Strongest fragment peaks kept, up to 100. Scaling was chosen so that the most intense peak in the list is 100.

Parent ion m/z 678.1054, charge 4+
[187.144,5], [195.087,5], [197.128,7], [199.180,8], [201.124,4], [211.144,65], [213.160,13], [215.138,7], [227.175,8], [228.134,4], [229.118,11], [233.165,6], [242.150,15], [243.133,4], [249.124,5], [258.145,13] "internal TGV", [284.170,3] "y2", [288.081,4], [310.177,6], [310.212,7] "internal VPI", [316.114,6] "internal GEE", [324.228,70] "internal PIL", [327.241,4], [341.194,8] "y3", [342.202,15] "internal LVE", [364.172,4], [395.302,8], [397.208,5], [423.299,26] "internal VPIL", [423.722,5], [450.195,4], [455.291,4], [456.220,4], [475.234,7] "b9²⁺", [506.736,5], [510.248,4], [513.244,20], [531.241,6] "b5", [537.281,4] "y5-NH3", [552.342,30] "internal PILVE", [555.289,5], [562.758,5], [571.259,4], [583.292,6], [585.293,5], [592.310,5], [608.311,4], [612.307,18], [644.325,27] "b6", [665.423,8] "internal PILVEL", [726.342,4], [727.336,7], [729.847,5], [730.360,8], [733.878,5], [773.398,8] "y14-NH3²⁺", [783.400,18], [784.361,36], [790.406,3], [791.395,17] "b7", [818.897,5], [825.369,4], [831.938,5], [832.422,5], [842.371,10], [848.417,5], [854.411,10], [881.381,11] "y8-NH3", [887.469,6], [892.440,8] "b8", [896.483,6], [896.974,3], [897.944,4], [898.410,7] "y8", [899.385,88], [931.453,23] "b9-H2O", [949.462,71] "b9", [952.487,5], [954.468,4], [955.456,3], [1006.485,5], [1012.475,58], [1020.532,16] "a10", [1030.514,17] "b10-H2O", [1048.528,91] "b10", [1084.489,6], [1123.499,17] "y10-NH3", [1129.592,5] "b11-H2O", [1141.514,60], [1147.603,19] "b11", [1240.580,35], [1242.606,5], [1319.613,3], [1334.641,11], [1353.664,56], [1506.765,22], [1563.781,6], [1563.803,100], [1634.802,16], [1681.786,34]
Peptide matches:
1) SKGEELFTGVVPILVELD[+57.0215]GDVNGHK	20%
2) SKGEELFTGVVPILVELDGD[+57.0215]VNGHK	10%
3) SKGEELFTGVVPILVE[+57.0215]LDGDVNGHK	5%
The peaks do not settle the modification site.
Observed mass: 2708.392 Da

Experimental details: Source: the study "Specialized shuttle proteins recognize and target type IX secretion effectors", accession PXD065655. Sample organism: Flavobacterium johnsoniae. Sample conditions: strain: CJ1827 (streptomycin-resistant derivative of ATCC 17061); material: cell lysate; medium: Casitone Yeast Extract (CYE); extract: anti-GFP co-immunoprecipitation after DSSO cross-linking. The peptides come from proteins digested with trypsin. The mass spectrometer used for acquisition was Q Exactive Plus. Where isotope peaks gave a fragment's charge, it was converted to its singly charged m/z.